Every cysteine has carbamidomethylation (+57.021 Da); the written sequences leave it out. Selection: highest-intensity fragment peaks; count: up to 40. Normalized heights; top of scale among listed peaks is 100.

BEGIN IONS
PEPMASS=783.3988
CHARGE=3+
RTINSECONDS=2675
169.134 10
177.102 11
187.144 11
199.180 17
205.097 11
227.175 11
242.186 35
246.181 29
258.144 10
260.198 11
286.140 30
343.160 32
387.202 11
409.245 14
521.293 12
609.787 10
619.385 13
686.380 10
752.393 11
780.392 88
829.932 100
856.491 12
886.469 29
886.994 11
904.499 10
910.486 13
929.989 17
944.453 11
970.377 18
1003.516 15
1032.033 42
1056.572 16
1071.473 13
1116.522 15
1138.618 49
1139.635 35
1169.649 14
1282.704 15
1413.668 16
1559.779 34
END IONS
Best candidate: DGLGFSIVGGYGSPHGDLPIYVK
Certainty: very strong, 99%
Formula: C109H162N26O32
Calculated mass: 2347.1848 Da
Share of listed intensity explained: 63%
Bonds covered: 12 of 22
Protein: Multiple PDZ domain protein (MPDZ, O75970)
Species: Homo sapiens
Order not shown by the fragments: D1-L3, G9-S13, G16-L18, P19-I20, V22-K23
Marked peaks: internal GF-CO = 177.102, internal GF = 205.097, y2 = 246.181, a3 = 258.144, b3 = 286.140, b4 = 343.160, y3 = 409.245, y9++ = 521.293, y5 = 619.385, y15++ = 780.392, y16++ = 829.932, y17++ = 886.469, y8 = 904.499, y18++ = 929.989, y19++ = 1003.516, y20++ = 1032.033, y10 = 1138.618, y15 = 1559.779

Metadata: Derived from Homo sapiens. The sample: run type: fraction series; strain: Hep3B; material: cells; health: hepatocellular carcinoma; method: Q Exactive, data-dependent LC-MS/MS; fraction: fraction 12. Note that fragmentation was by HCD.